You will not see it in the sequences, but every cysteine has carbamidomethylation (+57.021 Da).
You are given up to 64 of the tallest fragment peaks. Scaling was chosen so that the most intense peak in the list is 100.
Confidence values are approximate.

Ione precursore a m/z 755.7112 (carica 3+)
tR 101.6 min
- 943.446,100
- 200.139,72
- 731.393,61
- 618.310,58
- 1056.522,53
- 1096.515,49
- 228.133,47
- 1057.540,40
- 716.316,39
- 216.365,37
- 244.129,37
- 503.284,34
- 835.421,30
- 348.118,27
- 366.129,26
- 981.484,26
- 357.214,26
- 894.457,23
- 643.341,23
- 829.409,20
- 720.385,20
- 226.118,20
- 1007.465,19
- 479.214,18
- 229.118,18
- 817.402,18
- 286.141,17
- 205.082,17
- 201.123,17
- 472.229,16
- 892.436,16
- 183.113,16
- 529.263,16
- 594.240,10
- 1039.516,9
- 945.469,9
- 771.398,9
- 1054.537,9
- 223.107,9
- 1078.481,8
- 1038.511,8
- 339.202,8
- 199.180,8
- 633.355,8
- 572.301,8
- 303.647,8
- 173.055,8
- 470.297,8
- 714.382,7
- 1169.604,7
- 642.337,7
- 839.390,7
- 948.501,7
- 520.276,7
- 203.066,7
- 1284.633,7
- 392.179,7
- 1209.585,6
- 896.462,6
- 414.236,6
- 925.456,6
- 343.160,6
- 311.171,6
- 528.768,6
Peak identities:
173.055  int(GD)
200.139  a2
201.123  int(LD-CO)
203.066  int(DS)
205.082  y2
228.133  b2
229.118  int(LD)
244.129  int(DK)
286.141  int(GDL)
343.160  b3
348.118  int(DSY-H2O)
357.214  int(LDK)
366.129  int(DSY)
392.179  int(YLD)
414.236  int(DKLG)
470.297  int(LDKL)
472.229  b9²⁺
479.214  int(IDSY)
503.284  y5
520.276  int(YLDK)
528.768  b10²⁺
572.301  b5
618.310  y6
643.341  b6
731.393  y7
771.398  b7
894.457  y8
943.446  b9
981.484  y9
1038.511  b10-H2O
1039.516  b10-NH3
1056.522  b10
1096.515  y10
1169.604  b11
1209.585  y11
1284.633  b12
Putative peptide: NLDKTAQGDLIDSYLDKLGDA 99%
Molecular formula: C97H157N25O37 | Calculated mass: 2264.1172 Da | Mass error: -2.4 ppm | Share of listed intensity explained: 68% | Backbone bonds with an ion: 14 of 20 | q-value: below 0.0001 | Protein match: ATP synthase subunit b (atpF, P95785) | Species: Streptococcus mutans | Observed mass: 2264.112 Da

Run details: The sample was sourced from Streptococcus mutans serotype C. Conditions of this sample: material: cytoplasmic membrane; medium: Terleckyj defined medium; genotype: srtA deletion. The proteins were cleaved with trypsin. MS used: Q Exactive HF.